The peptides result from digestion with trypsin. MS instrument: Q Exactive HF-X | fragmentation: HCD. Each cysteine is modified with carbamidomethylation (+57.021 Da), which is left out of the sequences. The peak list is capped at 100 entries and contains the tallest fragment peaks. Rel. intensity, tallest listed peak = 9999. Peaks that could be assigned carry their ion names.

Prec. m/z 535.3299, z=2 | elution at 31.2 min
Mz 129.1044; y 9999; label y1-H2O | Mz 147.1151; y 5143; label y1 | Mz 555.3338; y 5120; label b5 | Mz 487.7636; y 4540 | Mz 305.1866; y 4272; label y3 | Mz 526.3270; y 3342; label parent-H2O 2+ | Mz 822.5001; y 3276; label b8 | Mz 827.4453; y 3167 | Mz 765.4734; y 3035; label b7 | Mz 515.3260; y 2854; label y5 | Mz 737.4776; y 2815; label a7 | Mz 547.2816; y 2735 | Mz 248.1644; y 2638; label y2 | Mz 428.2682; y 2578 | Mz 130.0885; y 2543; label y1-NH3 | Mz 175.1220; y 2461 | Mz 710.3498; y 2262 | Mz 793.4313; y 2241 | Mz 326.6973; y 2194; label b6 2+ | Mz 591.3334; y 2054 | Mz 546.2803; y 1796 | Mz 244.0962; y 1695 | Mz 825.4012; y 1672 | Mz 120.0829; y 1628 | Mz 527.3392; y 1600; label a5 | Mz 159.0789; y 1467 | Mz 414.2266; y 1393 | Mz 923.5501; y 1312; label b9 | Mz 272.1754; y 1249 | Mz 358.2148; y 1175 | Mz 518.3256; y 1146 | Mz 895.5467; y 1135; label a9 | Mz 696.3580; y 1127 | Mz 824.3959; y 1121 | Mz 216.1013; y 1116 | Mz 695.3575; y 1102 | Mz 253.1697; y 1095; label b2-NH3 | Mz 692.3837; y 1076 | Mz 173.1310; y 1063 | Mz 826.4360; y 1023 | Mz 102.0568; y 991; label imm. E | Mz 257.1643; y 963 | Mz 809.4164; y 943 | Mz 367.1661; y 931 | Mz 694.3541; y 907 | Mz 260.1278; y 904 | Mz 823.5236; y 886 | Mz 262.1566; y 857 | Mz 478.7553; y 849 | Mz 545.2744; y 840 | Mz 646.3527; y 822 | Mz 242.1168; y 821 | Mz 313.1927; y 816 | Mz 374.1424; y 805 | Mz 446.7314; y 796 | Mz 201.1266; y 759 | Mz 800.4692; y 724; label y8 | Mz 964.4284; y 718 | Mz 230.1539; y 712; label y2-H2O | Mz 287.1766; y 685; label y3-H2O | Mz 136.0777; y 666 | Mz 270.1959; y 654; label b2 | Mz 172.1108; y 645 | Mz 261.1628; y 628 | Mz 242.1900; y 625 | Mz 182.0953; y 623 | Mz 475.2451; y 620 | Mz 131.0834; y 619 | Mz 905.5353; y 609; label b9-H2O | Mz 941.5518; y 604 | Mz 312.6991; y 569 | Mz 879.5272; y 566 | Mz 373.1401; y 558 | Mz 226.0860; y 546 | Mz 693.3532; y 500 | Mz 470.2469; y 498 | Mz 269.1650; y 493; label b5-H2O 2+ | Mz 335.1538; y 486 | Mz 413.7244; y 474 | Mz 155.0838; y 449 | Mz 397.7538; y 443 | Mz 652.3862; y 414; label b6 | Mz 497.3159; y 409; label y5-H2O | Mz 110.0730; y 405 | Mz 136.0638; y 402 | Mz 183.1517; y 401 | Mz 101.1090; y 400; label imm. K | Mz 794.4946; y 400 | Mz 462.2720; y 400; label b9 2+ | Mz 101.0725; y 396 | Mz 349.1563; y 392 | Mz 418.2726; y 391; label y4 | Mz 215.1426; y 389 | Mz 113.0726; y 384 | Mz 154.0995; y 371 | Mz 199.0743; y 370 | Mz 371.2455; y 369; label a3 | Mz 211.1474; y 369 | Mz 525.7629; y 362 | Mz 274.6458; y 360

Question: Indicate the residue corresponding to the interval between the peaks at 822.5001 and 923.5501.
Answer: With a residue mass of 101.0477, threonine (T) matches the gap of 101.0500.

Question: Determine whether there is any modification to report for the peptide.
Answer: No, there is none to report.

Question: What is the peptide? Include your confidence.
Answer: LREGVPIGTK
Match confidence: 99%

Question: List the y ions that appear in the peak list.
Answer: y1, y2, y3, y4, y5 and y8.

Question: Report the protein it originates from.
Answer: Large ribosomal subunit protein uL5 (rplE, A0A1D2KUG4, Brochothrix thermosphacta), residues 79 to 88.